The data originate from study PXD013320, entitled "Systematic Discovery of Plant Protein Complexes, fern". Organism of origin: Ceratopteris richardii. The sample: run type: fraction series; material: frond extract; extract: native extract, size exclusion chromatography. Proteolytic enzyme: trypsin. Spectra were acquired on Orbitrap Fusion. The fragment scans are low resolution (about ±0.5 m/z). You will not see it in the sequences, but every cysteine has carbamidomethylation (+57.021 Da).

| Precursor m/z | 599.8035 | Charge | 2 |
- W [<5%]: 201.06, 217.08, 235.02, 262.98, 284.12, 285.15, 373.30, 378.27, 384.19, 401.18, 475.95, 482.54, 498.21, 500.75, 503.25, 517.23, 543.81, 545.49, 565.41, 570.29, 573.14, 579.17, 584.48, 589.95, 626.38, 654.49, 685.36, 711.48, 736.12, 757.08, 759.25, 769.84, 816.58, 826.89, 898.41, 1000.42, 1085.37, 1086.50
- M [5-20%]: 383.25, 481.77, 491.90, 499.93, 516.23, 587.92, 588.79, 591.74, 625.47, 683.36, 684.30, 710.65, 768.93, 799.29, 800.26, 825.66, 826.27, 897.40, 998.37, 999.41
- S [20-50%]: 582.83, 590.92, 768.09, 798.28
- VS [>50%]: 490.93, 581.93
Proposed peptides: {"LSTVDPYFEK": "99%"}
Mods: none
Calculated monoisotopic mass: 1197.5918 Da
Mass error: +0.6 ppm
Intensity explained: 40%
Cleavages seen: 4 of 9
Source protein: UDP-arabinopyranose mutase (KP509_02G101600, A0A8T2VCS2)
Residues: 312-321
Organism: Ceratopteris richardii
Observed mass: 1197.592 Da
Order not fixed by the main ion series: L1-S2, P6-K10
Annotated peaks: 490.93 [y8-H2O²⁺], 590.92 [prec-H2O²⁺], 798.28 [y6], 799.29 [y6 iso1], 683.36 [y5], 998.37 [y8], 499.93 [y8²⁺], 897.40 [y7], 684.30 [y5 iso1], 516.23 [b5], 383.25 [b4-H2O], 284.12 [b3-H2O], 401.18 [b4], 898.41 [y7 iso1], 201.06 [b2], 517.23 [b5 iso1], 498.21 [b5-H2O]